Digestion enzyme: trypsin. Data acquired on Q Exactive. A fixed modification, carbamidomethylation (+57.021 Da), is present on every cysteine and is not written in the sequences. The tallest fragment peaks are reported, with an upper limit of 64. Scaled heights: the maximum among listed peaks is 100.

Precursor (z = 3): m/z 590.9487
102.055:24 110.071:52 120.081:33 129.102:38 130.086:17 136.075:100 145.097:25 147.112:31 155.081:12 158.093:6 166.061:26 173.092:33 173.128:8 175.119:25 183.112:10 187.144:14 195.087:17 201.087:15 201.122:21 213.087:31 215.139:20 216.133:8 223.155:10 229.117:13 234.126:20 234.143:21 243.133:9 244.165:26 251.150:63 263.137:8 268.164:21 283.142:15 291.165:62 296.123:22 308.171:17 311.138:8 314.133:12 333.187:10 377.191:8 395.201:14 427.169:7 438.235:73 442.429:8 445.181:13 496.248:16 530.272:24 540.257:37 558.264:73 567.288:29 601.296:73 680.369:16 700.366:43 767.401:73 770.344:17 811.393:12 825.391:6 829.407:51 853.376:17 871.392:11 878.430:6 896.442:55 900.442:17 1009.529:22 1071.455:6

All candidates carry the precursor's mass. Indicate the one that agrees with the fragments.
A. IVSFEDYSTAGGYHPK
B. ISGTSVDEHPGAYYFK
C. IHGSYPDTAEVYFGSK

Best fit: C
Matched b and y fragment ions: 2 for A, 2 for B and 14 for C.

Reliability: 99%
Fragment ions:
  136.08 immonium Y
  558.26 b5
  601.30 y5
  438.24 y4
  251.15 b2
  291.17 y3
  110.07 immonium H
  829.41 y7
  700.37 y6
  129.10 y1-H2O
  540.26 b5-H2O
  120.08 immonium F
  213.09 int. PD
  147.11 y1
  102.06 immonium E
  530.27 a5
  296.12 int. PDT-H2O
  234.14 y2
  201.12 int. EV-CO
  770.34 b7
  130.09 y1-NH3
  853.38 b8-H2O
  308.17 b3
  195.09 int. HG
  900.44 y8
  201.09 int. AE
  283.14 int. YF-CO
  395.20 b4
  229.12 int. EV
  445.18 int. HGSY
  811.39 y7-H2O
  314.13 int. PDT
  871.39 b8
  223.16 a2
  216.13 y2-H2O
  377.19 b4-H2O
  263.14 int. VY
  311.14 int. YF
Likely interfering peptide: ATLESIAYGTR (2+), giving b2 173.09, y1 175.12, y3 333.19, y4 496.25, y5 567.29, y6 680.37, y7 767.40, y8 896.44, y9 1009.53